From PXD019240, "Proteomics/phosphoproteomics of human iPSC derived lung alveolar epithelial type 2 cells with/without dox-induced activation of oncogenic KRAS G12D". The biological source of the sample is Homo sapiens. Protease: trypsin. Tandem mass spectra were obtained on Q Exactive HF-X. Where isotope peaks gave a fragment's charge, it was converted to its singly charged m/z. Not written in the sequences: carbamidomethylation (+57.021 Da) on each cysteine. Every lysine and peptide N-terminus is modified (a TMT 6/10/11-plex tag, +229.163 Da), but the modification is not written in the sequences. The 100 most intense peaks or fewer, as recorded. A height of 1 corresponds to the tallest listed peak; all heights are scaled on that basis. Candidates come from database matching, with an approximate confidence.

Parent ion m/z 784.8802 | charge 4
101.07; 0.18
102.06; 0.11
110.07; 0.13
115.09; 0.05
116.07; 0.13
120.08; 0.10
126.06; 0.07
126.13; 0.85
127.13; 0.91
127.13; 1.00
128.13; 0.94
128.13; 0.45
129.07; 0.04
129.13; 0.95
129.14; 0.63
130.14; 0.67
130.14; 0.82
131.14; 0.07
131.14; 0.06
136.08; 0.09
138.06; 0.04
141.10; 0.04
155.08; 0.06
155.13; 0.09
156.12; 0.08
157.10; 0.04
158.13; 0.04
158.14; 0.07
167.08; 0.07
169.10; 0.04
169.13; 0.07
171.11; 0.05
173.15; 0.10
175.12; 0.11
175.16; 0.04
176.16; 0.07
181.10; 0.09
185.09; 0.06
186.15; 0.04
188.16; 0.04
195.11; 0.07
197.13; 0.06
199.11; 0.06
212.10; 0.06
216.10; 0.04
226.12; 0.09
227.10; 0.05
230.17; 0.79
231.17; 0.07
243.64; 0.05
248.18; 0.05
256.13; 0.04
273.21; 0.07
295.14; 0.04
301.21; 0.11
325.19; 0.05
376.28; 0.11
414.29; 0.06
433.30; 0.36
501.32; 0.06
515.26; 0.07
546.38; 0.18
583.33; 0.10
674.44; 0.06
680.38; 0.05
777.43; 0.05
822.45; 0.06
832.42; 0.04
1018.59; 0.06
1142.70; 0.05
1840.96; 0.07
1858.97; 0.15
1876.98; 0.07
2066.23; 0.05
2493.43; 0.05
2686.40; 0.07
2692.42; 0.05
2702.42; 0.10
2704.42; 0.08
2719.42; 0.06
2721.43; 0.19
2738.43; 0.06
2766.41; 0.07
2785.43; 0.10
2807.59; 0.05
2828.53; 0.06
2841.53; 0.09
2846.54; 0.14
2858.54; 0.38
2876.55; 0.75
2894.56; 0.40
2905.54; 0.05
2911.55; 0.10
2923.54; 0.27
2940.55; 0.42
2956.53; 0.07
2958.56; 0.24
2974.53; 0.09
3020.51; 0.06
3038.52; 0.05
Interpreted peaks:
y(1) +K 376.28
y(2) +G 433.30
y(3) +I 546.38
y(4) +Q 674.44
b(1) +A 301.21
b(2) +L 414.29
b(3) +S 501.32
y(7)-CH4SO 1018.59
b(7)-H3PO4 1142.70
a(1) 273.21
imm Q 101.07
imm F 120.08
intact tag 230.17
tag reporter 126.13
tag reporter 127.13
tag reporter 127.13
tag reporter 128.13
tag reporter 128.13
tag reporter 129.13
tag reporter 129.14
tag reporter 130.14
tag reporter 130.14
tag reporter 131.14
tag reporter 131.14
intact tag+i 231.17
Top hit: ALSS[+79.9663]SKQS[+79.9663]SSSRDDNM[+15.9949]FQIGK
Estimated probability: 10%
Lower-ranked matches: ALSS[+79.9663]SKQSS[+79.9663]SSRDDNM[+15.9949]FQIGK (confidence 10%); ALSS[+79.9663]SKQSSSS[+79.9663]RDDNM[+15.9949]FQIGK (confidence 10%); ALSS[+79.9663]SKQSSS[+79.9663]SRDDNM[+15.9949]FQIGK (confidence 10%)
Same sequence; the site is what is uncertain.
Measured neutral mass: 3135.492 Da